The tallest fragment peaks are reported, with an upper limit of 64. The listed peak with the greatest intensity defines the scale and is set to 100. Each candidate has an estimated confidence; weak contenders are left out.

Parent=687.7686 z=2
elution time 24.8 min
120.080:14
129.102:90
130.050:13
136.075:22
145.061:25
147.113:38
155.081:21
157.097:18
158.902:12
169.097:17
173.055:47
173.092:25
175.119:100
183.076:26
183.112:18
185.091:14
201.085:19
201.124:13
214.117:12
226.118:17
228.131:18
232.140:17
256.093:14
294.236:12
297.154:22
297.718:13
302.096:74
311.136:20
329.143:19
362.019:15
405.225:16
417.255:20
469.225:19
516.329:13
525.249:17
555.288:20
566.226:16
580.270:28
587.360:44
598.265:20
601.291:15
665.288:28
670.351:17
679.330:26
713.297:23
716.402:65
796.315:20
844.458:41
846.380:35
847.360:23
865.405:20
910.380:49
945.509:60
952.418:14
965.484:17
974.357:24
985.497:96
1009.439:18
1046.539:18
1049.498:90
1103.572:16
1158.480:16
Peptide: DGEVNM[Oxidation]DEFM[Oxidation]R
Posterior probability: 99%
Matched intensity: 22%; Bonds covered: 7 of 10; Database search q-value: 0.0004; Neutral mass: 1373.523 Da
Assigned peaks:
y1: 175.119
b3: 302.096
b2: 173.055
a2: 145.061
y7: 974.357
y5: 713.297
y4: 598.265
y3: 469.225
y8-CH4SO: 1009.439
y3-CH4SO: 405.225
F immonium: 120.080

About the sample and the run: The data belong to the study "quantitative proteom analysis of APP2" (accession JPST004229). The sample was taken from Arabidopsis thaliana. Peptides were produced with trypsin as the protease. MS/MS on Orbitrap Exploris 480, fragmentation by HCD.